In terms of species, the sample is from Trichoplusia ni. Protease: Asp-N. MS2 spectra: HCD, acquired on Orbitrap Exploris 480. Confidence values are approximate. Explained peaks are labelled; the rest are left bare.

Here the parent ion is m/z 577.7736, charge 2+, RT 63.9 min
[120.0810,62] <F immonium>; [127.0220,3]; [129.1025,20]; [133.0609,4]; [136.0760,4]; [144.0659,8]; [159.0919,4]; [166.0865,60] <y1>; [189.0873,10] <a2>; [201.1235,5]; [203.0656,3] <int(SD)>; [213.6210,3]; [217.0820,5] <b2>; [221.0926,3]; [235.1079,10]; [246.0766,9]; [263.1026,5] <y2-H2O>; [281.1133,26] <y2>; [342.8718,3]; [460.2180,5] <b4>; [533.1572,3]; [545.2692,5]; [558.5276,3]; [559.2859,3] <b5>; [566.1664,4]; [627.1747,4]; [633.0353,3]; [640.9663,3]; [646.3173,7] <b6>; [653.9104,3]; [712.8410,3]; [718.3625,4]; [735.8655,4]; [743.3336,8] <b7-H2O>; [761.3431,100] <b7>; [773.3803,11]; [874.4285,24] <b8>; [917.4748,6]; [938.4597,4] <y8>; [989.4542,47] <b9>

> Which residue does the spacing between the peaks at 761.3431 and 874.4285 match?
The two peaks differ by 113.0854; this matches leucine or isoleucine (L/I), residue mass 113.0841.

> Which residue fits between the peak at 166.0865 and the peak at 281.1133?
The gap amounts to 115.0268; the matching residue is aspartate (D) at residue mass 115.0269.

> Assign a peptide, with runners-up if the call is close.
DTSRVSDIDF
Match confidence: 90%

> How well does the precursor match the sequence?
The calculated value is m/z 577.7698, and the resulting error is +6.5 ppm.

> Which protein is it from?
Beta-galactosidase (LOC113504558, A0A7E5WQU6), residues 2539 to 2548.

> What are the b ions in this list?
b2, b4, b5, b6, b7, b8 and b9.